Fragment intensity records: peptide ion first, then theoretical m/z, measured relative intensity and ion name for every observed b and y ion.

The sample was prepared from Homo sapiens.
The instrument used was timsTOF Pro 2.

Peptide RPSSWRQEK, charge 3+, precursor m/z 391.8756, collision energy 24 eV
341.193|0.35 [b3]
385.706|1.00 [b6^2]
404.214|0.92 [y3]
428.225|0.35 [b4]
514.257|0.78 [b8^2]
560.315|0.73 [y4]
614.305|0.48 [b5]
746.394|0.13 [y5]
833.426|0.24 [y6]
920.458|0.66 [y7]

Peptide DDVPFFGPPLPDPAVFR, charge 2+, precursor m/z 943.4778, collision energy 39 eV
427.182|0.50 [b4]
574.251|0.50 [b5]
589.346|1.00 [y5]
721.319|0.35 [b6]
778.341|0.46 [b7]
801.425|0.50 [y7]
914.509|0.43 [y8]
1011.562|0.39 [y9]
1085.530|0.31 [b10]
1108.615|0.49 [y10]
1165.636|0.32 [y11]
1297.610|0.16 [b12]
1312.705|0.08 [y12]
1459.773|0.24 [y13]

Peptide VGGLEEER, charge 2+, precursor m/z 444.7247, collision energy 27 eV
214.119|0.09 [b3]
304.162|0.08 [y2]
327.203|0.11 [b4]
433.204|0.10 [y3]
562.247|0.27 [y4]
675.331|0.07 [y5]
714.330|0.05 [b7]
732.352|0.30 [y6]
789.374|1.00 [y7]